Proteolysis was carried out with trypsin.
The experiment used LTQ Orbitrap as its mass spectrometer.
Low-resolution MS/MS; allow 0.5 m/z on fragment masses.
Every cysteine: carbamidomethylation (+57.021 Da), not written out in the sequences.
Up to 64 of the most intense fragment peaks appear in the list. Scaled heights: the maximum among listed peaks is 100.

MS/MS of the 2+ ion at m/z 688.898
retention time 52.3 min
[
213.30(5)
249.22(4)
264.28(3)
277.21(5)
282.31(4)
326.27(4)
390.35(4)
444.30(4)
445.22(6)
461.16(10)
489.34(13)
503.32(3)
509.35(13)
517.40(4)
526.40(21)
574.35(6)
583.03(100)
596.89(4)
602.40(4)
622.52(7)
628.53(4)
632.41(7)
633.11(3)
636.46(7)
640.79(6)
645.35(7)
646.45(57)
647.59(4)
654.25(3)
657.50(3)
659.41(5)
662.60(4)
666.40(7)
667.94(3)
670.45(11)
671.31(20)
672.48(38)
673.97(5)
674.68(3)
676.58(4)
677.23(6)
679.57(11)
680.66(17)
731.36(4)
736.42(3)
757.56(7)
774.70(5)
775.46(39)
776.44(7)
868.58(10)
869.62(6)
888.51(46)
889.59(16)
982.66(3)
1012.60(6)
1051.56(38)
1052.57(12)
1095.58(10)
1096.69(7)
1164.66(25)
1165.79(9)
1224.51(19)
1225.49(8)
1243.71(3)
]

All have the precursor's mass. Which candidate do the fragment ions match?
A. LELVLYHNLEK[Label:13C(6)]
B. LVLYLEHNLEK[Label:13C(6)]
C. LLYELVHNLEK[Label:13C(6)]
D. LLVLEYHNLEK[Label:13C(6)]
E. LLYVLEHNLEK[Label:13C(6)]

Candidate B, LVLYLEHNLEK[Label:13C(6)]. Matched b and y ions per candidate: 9 for A, 20 for B, 10 for C, 12 for D and 15 for E.

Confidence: almost certain, 99%
Marked peaks: 583.03 [y9^2], 646.45 [y5], 888.51 [y7], 775.46 [y6], 1051.56 [y8], 1164.66 [y9], 526.40 [y8^2], 889.59 [y7 13C], 509.35 [y4], 489.34 [b4], 1052.57 [y8 13C], 868.58 [b7], 1095.58 [b9], 1165.79 [y9 13C], 632.41 [y10^2], 1096.69 [b9 13C], 776.44 [y6 13C], 869.62 [b7 13C], 213.30 [b2], 326.27 [b3], 602.40 [b5], 731.36 [b6], 282.31 [y2], 647.59 [y5 13C], 982.66 [b8], 264.28 [y2-H2O]